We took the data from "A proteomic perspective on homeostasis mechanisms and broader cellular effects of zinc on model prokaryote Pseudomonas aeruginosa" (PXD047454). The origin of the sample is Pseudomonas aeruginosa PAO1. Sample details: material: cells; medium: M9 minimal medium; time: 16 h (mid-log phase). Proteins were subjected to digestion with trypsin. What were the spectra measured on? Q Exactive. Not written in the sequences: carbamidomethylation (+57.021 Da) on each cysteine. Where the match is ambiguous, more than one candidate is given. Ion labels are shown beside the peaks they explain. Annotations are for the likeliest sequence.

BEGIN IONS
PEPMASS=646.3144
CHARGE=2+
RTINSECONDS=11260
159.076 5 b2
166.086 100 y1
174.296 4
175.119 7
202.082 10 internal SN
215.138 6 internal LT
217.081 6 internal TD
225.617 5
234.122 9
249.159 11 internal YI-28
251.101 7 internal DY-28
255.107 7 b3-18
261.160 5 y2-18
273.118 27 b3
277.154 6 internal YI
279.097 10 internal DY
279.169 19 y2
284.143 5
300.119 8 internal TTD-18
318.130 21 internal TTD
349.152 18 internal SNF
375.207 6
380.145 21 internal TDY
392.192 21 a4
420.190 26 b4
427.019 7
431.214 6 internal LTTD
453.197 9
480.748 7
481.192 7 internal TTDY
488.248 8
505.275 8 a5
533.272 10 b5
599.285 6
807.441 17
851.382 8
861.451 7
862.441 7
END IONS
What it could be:
- ASNFLTTDYIF (99%)
PTMs: none; Formula: C61H86N12O19; Monoisotopic mass: 1290.6132 Da; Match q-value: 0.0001; Organism: Pseudomonas aeruginosa; Neutral mass: 1290.614 Da; Order not shown by the fragments: A1-S2, T6-Y9